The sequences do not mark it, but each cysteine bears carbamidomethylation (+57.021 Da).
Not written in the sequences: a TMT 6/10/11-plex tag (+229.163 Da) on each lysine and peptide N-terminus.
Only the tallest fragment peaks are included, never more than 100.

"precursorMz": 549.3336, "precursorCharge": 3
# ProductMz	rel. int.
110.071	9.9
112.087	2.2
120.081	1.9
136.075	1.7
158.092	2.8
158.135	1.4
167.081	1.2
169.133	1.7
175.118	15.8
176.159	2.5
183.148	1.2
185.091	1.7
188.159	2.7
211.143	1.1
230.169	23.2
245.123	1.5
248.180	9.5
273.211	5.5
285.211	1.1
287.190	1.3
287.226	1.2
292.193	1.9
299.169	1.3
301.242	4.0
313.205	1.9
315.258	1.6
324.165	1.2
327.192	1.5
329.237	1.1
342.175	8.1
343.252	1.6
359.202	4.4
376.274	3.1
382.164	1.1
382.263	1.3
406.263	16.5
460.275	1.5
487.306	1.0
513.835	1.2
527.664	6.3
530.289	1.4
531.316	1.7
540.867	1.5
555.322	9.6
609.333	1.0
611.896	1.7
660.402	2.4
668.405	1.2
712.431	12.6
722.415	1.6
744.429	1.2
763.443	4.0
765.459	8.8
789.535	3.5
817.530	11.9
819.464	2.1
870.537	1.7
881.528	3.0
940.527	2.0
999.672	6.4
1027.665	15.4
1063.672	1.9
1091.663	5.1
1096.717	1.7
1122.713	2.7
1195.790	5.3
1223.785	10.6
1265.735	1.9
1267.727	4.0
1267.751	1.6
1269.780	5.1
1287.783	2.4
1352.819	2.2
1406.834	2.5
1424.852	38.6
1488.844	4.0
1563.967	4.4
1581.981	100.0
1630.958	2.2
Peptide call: M(ox)FKPLPVPSR
Confidence: almost certain, 99%
Mods: oxidation on M1
Theoretical neutral mass: 1644.9791 Da
Precursor error: -0.1 ppm
Share of listed intensity explained: 31%
Protein match: Eukaryotic translation initiation factor 3 subunit H (v1g168210, A7SA47)
Location: 284-293
Observed mass: 1644.979 Da
Peak identities: 112.087 = imm. R-NH3 | 120.081 = imm. F | 158.092 = y1-NH3 | 175.118 = y1 | 230.169 = intact tag | 245.123 = y2-NH3 | 342.175 = y3-NH3 | 359.202 = y3 | 460.275 = b2-CH4SO | 555.322 = y5 | 668.405 = y6 | 765.459 = y7 | 817.530 = b3-CH4SO | 881.528 = b3 | 1027.665 = b5-CH4SO | 1063.672 = a5 | 1091.663 = b5 | 1122.713 = y8 | 1223.785 = b7-CH4SO | 1269.780 = y9 | 1287.783 = b7

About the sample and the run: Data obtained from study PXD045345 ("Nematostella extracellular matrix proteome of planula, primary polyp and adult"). The sample originates from Nematostella vectensis. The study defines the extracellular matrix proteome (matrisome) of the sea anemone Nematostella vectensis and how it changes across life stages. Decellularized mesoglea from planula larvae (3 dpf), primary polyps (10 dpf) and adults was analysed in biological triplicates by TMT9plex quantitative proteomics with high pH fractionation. Recorded for this sample: material: decellularized mesoglea (extracellular matrix). Proteolysis: trypsin. Instrument used: Q Exactive.